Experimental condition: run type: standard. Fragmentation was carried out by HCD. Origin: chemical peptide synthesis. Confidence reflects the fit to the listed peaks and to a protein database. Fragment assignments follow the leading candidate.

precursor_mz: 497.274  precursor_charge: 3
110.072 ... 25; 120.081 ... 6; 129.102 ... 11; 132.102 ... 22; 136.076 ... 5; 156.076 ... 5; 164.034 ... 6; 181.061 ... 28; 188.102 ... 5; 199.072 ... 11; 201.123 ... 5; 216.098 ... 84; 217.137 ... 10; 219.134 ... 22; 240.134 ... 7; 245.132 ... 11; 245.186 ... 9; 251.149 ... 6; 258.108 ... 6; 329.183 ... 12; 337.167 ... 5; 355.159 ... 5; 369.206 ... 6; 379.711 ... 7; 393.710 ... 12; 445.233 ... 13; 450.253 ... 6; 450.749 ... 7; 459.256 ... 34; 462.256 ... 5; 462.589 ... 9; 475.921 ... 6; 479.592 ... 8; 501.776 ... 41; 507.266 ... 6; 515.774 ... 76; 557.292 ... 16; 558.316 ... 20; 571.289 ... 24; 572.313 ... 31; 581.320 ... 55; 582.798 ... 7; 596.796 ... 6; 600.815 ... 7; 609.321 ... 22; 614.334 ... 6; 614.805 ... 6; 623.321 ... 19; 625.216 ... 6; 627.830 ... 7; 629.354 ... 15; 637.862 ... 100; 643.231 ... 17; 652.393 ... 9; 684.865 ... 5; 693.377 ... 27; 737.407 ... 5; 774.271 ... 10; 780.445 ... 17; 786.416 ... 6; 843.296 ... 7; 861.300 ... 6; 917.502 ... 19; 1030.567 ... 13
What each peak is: 132.102: y1 +I, 245.186: y2 +I, 652.393: y5 +RNH, 780.445: y6 +Q, 917.502: y7 +H, 459.256: y7 2+, 581.320: y9 2+ +MI, 637.862: y10 2+ +L, 216.098: b2 +SQ, 329.183: b3 +L, 623.321: b10 2+, 240.134: y4-NH3 2+, 450.749: y7-NH3 2+, 629.354: y10-NH3 2+, 693.377: y11-NH3 2+, 199.072: b2-NH3, 614.805: b10-NH3 2+, 188.102: a2, 217.137: int(LM-CO), 245.132: int(LM), 251.149: int(IH), 110.072: H immonium
Top hit: SQLMIHQRNHII
P(correct): 99%
Monoisotopic mass: 1488.7984 Da | Matched intensity: 50% | Bond coverage: 7 of 11 | Order not fixed by the main ion series: S1-Q2, M4-I5, R8-H10